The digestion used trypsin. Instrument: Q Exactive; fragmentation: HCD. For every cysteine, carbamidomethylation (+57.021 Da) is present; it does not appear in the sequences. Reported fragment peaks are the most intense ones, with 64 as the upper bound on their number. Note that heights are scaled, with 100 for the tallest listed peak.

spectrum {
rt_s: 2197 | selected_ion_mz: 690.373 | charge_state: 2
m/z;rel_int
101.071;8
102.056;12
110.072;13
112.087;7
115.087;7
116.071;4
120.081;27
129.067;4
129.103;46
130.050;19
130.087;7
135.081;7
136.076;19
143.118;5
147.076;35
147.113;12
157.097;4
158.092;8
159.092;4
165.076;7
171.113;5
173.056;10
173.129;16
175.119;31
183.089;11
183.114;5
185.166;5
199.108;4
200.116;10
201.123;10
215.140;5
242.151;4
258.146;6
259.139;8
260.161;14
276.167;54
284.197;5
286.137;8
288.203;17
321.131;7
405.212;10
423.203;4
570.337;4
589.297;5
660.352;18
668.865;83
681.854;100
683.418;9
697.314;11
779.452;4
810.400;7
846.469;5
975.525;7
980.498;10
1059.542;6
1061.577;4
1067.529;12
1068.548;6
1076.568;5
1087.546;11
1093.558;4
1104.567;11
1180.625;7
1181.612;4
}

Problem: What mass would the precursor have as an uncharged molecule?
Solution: The value is 1378.731 Da, the product of (m/z − 1.00728) and 2.

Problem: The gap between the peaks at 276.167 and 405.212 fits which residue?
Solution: The distance between the peaks is 129.045, which fits the residue mass of glutamate (E), 129.043.

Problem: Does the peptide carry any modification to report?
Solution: Yes, the following: carbamylation on the N-terminus.

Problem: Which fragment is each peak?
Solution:
- parent-NH3++, 681.854
- y2, 276.167
- y1, 175.119
- immonium Y, 136.076
- immonium E, 102.056
- y9, 1067.529
- b9, 1104.567
- y5, 697.314
- b9-NH3, 1087.546
- b1, 200.116
- y3, 405.212
- y8, 980.498
- b6, 683.418
- y2-NH3, 259.139
- y1-NH3, 158.092
- y10, 1180.625
- y6, 810.400
- immonium R-NH3, 112.087
- b8, 975.525
- internal ISG, 258.146
- internal GLI, 284.197
- a9, 1076.568
- b5, 570.337

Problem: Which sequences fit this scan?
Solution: {"(carb)-RISGLIYEETR": "90%"}

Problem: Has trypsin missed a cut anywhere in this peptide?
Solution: 1 left uncut: after R1.